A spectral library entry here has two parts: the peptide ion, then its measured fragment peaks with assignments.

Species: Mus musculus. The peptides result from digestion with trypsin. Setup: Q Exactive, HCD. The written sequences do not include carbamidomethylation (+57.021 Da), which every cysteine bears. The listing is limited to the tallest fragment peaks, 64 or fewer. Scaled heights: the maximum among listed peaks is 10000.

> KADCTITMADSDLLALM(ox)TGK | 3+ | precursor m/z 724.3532
155.118 [2908];
157.134 [677];
159.092 [2242];
169.133 [1061];
171.113 [1082];
173.129 [1980];
187.072 [1459] int. AD;
187.144 [672];
199.181 [1028];
201.124 [2052];
203.122 [2930];
204.135 [676] y2;
229.122 [1350];
231.116 [1409];
233.096 [1089] int. TM;
284.124 [1190];
305.183 [2974] y3;
389.130 [1124] int. ADSD;
419.109 [1075];
452.213 [2467] y4;
565.304 [4995] y5;
572.348 [2063];
635.297 [1942];
636.341 [10000] y6;
655.276 [1221] b12++;
685.425 [1759] y7-CH4SO;
689.327 [4307] b6;
707.049 [1039];
717.675 [1221];
743.390 [1239];
744.404 [1102];
746.351 [1182];
749.425 [6646] y7;
772.368 [2262] b7-H2O;
789.374 [1263];
790.377 [3625] b7;
808.910 [1002];
826.690 [1422];
826.896 [3835];
851.402 [1986];
862.506 [1382] y8;
875.395 [1069];
889.419 [2026];
903.928 [1122];
904.419 [1431];
921.421 [3772] b8;
933.492 [920];
934.465 [2104];
934.951 [1077];
937.475 [1080];
945.442 [1003];
952.441 [5972];
977.538 [819] y9;
992.462 [2651] b9;
1016.489 [1143];
1027.474 [1046];
1064.556 [1067] y10;
1076.016 [3828];
1094.594 [2571];
1107.487 [1387] b10;
1147.529 [1145];
1179.590 [1522] y11;
1309.550 [5078] b12;
1422.626 [1519] b13
How sure: 99%